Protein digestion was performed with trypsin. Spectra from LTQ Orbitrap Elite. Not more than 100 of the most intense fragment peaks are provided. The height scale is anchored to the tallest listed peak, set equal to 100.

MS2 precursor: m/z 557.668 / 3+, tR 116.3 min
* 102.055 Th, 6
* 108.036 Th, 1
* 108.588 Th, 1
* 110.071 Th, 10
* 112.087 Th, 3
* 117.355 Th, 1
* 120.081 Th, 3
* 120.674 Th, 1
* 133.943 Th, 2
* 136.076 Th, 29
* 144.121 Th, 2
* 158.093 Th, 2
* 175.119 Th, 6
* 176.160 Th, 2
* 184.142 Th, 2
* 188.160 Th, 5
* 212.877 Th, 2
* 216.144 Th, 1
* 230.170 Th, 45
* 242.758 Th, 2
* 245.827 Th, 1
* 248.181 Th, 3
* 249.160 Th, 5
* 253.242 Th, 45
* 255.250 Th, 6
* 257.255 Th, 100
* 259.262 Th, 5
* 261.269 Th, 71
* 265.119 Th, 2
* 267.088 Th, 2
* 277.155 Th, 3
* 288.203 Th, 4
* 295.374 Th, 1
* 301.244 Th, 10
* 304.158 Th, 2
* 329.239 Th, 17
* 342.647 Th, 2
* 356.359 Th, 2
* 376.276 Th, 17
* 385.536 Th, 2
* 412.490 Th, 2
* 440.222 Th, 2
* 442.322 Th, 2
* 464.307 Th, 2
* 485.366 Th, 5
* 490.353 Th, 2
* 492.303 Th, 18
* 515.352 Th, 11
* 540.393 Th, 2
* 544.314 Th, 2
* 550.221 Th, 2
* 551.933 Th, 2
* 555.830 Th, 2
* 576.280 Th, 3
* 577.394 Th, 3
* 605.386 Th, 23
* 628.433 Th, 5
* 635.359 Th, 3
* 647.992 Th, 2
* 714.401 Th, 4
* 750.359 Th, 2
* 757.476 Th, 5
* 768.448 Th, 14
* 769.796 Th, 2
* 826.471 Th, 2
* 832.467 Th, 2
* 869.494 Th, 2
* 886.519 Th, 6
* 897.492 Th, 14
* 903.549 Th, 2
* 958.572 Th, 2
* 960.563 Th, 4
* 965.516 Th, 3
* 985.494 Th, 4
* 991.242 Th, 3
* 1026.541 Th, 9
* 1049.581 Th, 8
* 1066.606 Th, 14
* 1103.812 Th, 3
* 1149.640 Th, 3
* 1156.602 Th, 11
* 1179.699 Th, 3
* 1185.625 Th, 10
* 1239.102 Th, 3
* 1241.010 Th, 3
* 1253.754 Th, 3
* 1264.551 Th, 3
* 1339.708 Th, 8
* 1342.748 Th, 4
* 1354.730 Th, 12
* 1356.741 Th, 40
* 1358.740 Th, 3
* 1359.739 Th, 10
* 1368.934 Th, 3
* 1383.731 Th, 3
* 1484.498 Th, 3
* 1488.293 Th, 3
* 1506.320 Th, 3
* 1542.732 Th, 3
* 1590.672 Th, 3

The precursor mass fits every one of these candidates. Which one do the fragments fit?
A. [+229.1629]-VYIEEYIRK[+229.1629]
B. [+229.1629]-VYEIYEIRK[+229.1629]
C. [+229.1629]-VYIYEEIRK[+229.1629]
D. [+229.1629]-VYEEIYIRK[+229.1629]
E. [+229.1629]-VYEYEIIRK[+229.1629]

[+229.1629]-VYIYEEIRK[+229.1629], labeled C.

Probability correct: 99%
Ions assigned:
- 102.055: Imm-E
- 112.087: Imm-R-NH3
- 136.076: Imm-Y
- 230.170: tag ion
- 301.244: a1
- 329.239: b1
- 376.276: y1
- 464.307: a2
- 492.303: b2
- 515.352: y2-NH3
- 577.394: a3
- 605.386: b3
- 628.433: y3-NH3
- 757.476: y4-NH3
- 768.448: b4
- 869.494: a5
- 886.519: y5-NH3
- 897.492: b5
- 903.549: y5
- 1026.541: b6
- 1049.581: y6-NH3
- 1066.606: y6
- 1179.699: y7
- 1342.748: y8